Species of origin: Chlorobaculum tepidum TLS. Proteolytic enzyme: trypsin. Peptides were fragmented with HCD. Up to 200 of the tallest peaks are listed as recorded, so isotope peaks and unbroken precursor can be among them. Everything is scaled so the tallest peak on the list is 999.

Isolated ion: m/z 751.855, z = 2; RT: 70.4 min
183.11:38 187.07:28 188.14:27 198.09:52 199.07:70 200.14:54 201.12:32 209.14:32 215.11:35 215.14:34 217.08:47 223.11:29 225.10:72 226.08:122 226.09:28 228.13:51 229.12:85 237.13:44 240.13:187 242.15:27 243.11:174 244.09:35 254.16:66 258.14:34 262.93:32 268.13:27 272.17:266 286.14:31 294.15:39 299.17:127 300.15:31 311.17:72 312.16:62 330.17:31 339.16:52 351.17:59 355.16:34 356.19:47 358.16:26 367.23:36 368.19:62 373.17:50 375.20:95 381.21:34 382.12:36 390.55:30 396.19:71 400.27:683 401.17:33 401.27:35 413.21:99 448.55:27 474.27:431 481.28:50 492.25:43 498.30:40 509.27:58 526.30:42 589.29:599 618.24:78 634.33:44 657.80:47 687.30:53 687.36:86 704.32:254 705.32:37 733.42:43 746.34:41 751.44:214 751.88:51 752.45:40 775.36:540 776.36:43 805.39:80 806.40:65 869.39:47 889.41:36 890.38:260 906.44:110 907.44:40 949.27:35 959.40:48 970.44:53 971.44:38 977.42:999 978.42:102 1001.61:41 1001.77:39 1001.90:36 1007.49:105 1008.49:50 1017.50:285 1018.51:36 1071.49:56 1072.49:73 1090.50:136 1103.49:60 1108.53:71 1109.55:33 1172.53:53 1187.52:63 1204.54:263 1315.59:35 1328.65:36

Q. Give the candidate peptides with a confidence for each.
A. GLQNISDAN[Deamidated]DVAER
P(correct): 99%
Competing matches: none in contention

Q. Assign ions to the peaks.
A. 183.11 internal IS-H2O, 187.07 internal DA, 200.14 internal NI-CO, 201.12 internal IS, 215.11 internal QN-CO, 228.13 internal NI, 242.15 internal LQ, 243.11 internal QN, 286.14 internal DVA, 299.17 b3, 300.15 internal VAE, 356.19 internal LQN, 375.20 y3, 396.19 b4-NH3, 401.17 internal AN[Deamidated]DV, 413.21 b4, 474.27 y4, 498.30 a5, 509.27 b5-NH3, 526.30 b5, 589.29 y5, 657.80 y12-H2O(2+), 687.30 y6-NH3, 704.32 y6, 705.32 y6 13C, 775.36 y7, 776.36 y7 13C, 890.38 y8, 959.40 y9-H2O, 977.42 y9, 978.42 y9 13C, 1072.49 y10-H2O, 1090.50 y10, 1187.52 y11-NH3, 1204.54 y11

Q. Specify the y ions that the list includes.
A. y3, y4, y5, y6, y7, y8, y9, y10 and y11.